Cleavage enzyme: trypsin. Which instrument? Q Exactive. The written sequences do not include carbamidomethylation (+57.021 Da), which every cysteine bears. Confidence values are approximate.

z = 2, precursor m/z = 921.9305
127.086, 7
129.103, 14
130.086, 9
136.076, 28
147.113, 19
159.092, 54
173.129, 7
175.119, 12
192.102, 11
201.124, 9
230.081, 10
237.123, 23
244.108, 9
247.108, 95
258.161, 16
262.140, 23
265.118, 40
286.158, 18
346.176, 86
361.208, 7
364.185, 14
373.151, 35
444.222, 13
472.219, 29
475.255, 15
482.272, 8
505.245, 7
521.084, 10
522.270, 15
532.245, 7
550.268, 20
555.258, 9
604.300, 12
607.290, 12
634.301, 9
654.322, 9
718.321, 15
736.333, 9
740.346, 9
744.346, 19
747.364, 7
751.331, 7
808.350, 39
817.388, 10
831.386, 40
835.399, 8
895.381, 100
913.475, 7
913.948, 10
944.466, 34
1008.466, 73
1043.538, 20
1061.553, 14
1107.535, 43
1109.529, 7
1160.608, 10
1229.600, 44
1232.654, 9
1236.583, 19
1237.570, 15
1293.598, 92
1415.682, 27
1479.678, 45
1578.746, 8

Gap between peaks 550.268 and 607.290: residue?
Here the gap is 57.022, a match for glycine (G) with its residue mass of 57.021.

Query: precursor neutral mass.
Take the m/z, subtract 1.00728, multiply what remains by 2, and you get 1841.846 Da.

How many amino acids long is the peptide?
16 amino acid residues.

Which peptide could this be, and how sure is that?
YTVWGEVISGM(ox)ENVDK, confident

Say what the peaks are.
  129.103 y1-18
  130.086 y1-17
  136.076 imm(Y)
  147.113 y1
  159.092 imm(W)
  173.129 internal TV-28
  201.124 internal TV
  237.123 a2
  244.108 internal WG
  247.108 b2-18
  262.140 y2
  265.118 b2
  346.176 b3-18
  361.208 y3
  364.185 b3
  373.151 internal WGE
  444.222 internal TVWG
  472.219 internal VWGE
  475.255 y4
  522.270 a4
  550.268 b4
  604.300 y5
  607.290 b5
  718.321 b6-18
  736.333 b6
  740.346 y13^2
  751.331 y6
  808.350 y7
  817.388 b7-18
  831.386 y8-64
  835.399 b7
  895.381 y8
  944.466 y9-64
  1008.466 y9
  1043.538 y10-64
  1107.535 y10
  1229.600 y12-64
  1236.583 y11
  1293.598 y12
  1415.682 y13-64
  1479.678 y13
  1578.746 y14

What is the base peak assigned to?
m/z 895.381 is y8: the last 8 residues (SGMENVDK), charge 1+.

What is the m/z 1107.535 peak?
Peak m/z 1107.535 -> y10: the last 10 residues (VISGMENVDK), charge 1+.